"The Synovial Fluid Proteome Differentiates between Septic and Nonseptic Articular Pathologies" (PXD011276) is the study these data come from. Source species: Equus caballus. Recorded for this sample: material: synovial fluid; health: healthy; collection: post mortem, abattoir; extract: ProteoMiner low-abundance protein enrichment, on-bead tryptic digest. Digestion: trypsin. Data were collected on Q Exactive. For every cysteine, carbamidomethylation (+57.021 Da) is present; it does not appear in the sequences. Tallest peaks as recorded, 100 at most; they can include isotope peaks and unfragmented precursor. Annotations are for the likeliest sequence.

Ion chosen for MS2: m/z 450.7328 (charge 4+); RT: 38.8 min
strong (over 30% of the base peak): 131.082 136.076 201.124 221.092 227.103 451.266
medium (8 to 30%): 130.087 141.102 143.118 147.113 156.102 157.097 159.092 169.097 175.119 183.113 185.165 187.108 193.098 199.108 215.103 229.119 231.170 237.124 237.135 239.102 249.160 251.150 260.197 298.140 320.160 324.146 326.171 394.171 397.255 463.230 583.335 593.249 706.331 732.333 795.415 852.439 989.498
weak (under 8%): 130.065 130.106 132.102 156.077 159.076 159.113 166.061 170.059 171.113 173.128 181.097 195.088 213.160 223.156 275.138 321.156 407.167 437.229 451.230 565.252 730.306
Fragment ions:
y(1): 147.113
y(2): 260.197
y(3): 397.255
y(4): 583.335
y(6): 795.415
y(7): 852.439
y(8): 989.498
b(2): 215.103
y(1)-17: 130.087
a(2): 187.108
immonium W: 159.092
Best match: VDISAPEVHGPDWHLK (confidence 99%)
Chemical formula: C82H122N22O24; Monoisotopic mass: 1798.9002 Da; Precursor mass error: +1.0 ppm; Matched intensity: 17%; Protein match: AHNAK nucleoprotein (AHNAK, A0A3Q2HJF2); Organism: Equus caballus; Residues whose order the peaks leave open: V1-D2, I3-V8, P11-D12